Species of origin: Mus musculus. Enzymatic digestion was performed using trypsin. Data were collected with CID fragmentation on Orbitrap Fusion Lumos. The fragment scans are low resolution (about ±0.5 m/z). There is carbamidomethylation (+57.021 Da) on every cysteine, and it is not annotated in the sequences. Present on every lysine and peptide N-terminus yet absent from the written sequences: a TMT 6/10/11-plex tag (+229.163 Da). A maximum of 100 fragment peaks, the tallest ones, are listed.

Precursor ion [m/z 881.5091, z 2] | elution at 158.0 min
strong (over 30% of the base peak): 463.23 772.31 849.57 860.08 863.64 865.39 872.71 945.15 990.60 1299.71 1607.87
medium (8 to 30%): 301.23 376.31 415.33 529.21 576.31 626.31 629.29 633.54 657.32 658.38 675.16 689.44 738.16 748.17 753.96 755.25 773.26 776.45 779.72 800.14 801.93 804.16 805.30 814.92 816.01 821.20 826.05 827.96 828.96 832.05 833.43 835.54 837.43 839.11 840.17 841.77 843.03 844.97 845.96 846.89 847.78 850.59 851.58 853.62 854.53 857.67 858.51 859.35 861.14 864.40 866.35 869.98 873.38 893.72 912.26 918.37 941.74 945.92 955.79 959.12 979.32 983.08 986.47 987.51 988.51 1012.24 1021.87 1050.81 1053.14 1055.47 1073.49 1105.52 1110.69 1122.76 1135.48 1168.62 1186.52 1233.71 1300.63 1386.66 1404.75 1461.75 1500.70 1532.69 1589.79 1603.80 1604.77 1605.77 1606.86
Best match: ANNQDLTSLLSK (99%)
Precursor error: -0.1 ppm
Bond coverage: 10 of 11
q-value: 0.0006
Protein match: Protein phosphatase 1 regulatory subunit 3A (Ppp1r3a, Q99MR9)
Protein positions: 542-553
Organism: Mus musculus
Measured neutral mass: 1761.004 Da
Explained peaks: 301.23 b1; 376.31 y1; 415.33 b2; 463.23 y2; 529.21 b3; 576.31 y3; 629.29 a4; 657.32 b4; 689.44 y4; 755.25 b5-NH3; 772.31 b5; 773.26 b5 M+1; 776.45 y5; 872.71 precursor-H2O++; 986.47 b7; 987.51 b7 M+1; 990.60 y7; 1055.47 b8-H2O; 1073.49 b8; 1105.52 y8; 1168.62 b9-H2O; 1186.52 b9; 1233.71 y9; 1299.71 b10; 1300.63 b10 M+1; 1386.66 b11; 1461.75 y11